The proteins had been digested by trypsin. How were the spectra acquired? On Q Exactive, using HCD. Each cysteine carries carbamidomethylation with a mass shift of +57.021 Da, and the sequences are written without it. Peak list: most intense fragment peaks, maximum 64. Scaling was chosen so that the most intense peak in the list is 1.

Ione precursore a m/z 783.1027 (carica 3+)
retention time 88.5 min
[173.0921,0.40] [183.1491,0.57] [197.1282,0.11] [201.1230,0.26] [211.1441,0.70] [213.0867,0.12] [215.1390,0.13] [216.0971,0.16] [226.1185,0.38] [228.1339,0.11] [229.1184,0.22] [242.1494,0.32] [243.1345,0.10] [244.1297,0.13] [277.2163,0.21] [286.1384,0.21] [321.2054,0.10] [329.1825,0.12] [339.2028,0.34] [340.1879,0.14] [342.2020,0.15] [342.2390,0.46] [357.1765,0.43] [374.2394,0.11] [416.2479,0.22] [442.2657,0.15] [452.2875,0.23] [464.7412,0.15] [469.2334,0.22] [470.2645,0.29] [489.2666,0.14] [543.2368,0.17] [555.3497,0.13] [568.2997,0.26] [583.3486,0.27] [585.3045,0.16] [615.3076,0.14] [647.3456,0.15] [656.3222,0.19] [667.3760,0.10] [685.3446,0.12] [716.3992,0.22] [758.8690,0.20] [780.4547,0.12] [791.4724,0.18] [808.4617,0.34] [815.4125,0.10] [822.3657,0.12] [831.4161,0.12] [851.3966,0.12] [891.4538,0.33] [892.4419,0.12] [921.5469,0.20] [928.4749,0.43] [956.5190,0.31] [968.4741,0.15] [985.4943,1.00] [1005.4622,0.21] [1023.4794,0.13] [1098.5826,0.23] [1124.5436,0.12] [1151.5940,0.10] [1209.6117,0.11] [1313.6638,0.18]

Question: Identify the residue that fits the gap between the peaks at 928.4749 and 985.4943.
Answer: Between the peaks lies a gap of 57.0194, matching glycine (G), for which the residue mass is 57.0215.

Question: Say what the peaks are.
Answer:
242.1494,b2
329.1825,a3
339.2028,internal LPQ
342.2020,internal DIL
357.1765,b3
374.2394,y3
442.2657,a4
452.2875,internal ILPQ
464.7412,y8(2+)
470.2645,b4
489.2666,y4
555.3497,a5
583.3486,b5
667.3760,internal PQIISQ
716.3992,y6
808.4617,b7
831.4161,y7
921.5469,b8
928.4749,y8
968.4741,y9-17
985.4943,y9
1098.5826,y10
1209.6117,y11-17
1313.6638,y12

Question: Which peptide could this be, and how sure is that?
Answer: LQDILPQIISQLGPDNLDNLK (0.99)

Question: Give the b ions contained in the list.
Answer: b2, b3, b4, b5, b7 and b8.

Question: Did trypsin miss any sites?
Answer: It has none.

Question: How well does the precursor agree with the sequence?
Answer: That is an error of +2.9 ppm, since the calculated m/z is 783.1004.